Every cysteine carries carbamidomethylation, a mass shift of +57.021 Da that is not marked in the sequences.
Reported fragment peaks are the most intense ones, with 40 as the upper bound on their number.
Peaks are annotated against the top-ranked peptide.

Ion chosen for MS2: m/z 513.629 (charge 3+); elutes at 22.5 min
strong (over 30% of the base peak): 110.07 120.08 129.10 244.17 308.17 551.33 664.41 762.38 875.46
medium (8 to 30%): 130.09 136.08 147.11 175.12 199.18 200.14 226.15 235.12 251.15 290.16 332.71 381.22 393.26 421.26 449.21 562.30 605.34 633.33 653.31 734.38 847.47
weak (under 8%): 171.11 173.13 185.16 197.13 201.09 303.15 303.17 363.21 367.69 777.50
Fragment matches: 147.11 -> y1 | 244.17 -> y2 | 381.22 -> y3 | 551.33 -> y5 | 664.41 -> y6 | 332.71 -> y6^2+ | 777.50 -> y7 | 449.21 -> b3 | 562.30 -> b4 | 633.33 -> b5 | 762.38 -> b6 | 875.46 -> b7 | 129.10 -> y1-H2O | 130.09 -> y1-NH3 | 226.15 -> y2-H2O | 363.21 -> y3-H2O | 303.15 -> b2-NH3 | 605.34 -> a5 | 734.38 -> a6 | 847.47 -> a7 | 171.11 -> int(IG) | 201.09 -> int(AE) | 235.12 -> int(HP) | 251.15 -> int(LH) | 308.17 -> int(GLH) | 421.26 -> int(IGLH) | 110.07 -> imm. H | 136.08 -> imm. Y
Assignment: YRELAELIGLHPK, firm, 99%
Molecular formula: C71H115N19O19 | Monoisotopic mass: 1537.8617 Da | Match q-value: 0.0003 | Neutral mass: 1537.865 Da

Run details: Protein cleavage by trypsin. These are HCD spectra acquired on Q Exactive.